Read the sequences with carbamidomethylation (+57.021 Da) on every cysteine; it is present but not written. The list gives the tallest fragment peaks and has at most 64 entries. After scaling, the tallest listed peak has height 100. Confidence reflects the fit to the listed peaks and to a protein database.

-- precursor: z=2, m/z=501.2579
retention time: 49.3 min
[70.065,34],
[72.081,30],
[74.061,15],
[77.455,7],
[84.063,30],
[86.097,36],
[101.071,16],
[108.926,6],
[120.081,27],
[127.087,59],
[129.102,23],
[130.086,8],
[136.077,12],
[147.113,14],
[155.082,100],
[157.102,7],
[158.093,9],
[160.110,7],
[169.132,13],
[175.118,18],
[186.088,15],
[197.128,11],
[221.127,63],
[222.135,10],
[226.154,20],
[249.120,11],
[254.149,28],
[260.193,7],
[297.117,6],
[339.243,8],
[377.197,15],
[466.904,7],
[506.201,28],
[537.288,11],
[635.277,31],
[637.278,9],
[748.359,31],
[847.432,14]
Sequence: GPVLEEAMR
Chance of being right: 99%
Modifications: none
Explained intensity: 57%
From protein: alanine transaminase (SP_1994, A0A0H2URS4)
Position in protein: 19-27
Taxon: Streptococcus pneumoniae
Order not fixed by the main ion series: G1-P2, A7-M8
Assigned peaks:
- 70.065: immonium P
- 72.081: immonium V
- 86.097: immonium L/I
- 127.087: a2
- 155.082: b2
- 158.093: y1-NH3
- 169.132: PV-CO internal
- 175.118: y1
- 197.128: PV internal
- 226.154: a3
- 254.149: b3
- 377.197: y3
- 635.277: y5
- 748.359: y6
- 847.432: y7

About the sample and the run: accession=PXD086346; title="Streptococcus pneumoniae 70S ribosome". Source species: Streptococcus pneumoniae TIGR4. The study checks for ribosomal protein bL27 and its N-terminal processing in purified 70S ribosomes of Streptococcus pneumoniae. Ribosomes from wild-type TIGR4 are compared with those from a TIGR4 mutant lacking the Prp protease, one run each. Experimental condition: strain: TIGR4; material: purified 70S ribosome; extract: in-gel trypsin digest, three gel slices. Proteins were proteolysed with trypsin. Mass spectrometer used: Q Exactive HF.